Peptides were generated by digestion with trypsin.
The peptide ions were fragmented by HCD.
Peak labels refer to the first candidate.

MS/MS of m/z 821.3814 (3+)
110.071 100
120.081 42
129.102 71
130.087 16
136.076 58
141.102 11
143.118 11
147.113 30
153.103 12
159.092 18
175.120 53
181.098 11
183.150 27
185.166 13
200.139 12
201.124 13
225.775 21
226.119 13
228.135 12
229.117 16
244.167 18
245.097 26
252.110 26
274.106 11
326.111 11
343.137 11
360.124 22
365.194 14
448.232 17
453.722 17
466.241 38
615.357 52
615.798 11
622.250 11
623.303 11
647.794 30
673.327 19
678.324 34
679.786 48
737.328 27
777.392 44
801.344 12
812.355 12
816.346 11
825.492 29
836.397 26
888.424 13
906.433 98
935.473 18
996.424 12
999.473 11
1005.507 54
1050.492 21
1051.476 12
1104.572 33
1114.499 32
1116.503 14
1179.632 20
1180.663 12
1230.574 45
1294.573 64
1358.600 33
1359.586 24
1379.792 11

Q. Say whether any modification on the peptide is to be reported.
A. Yes, oxidation on M12 and oxidation on M19.

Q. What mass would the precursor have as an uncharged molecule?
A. Computed: 2461.122 Da. Method: (m/z − 1.00728) × 3.

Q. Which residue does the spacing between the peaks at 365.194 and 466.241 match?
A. A gap of 101.047 fits threonine (T), residue mass 101.048.

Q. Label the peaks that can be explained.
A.
  175.120 y1+ +R
  737.328 y6+
  836.397 y7+ +V
  679.786 y11++
  252.110 b2+ +HN
  365.194 b3+ +I
  466.241 b4+ +T
  678.324 b6+ +PD
  777.392 b7+ +V
  906.433 b8+ +E
  453.722 b8++
  1005.507 b9+ +V
  1104.572 b10+ +V
  673.327 y6-CH4SO+
  1050.492 y9-CH4SO+
  1294.573 y11-CH4SO+
  647.794 y11-CH4SO++
  448.232 b4-H2O+
  888.424 b8-H2O+
  200.139 int(NI-CO)
  201.124 int(VE-CO)
  228.135 int(NI)
  229.117 int(VE)
  245.097 int(PM[+15.9949])
  360.124 int(PM[+15.9949]D)
  110.071 imm H
  136.076 imm Y

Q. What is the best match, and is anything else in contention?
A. HNITPDVEVVPM[+15.9949]DYVNTAM[+15.9949]ER
How sure: very high, 99%

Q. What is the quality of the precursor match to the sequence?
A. That is an error of -1.2 ppm, since the calculated m/z is 821.3824.

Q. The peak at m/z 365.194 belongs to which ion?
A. m/z 365.194 is due to b3+, that is, the first 3 residues (HNI), charge 1+.

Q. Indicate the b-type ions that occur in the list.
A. b2, b3, b4, b6, b7, b8, b9 and b10.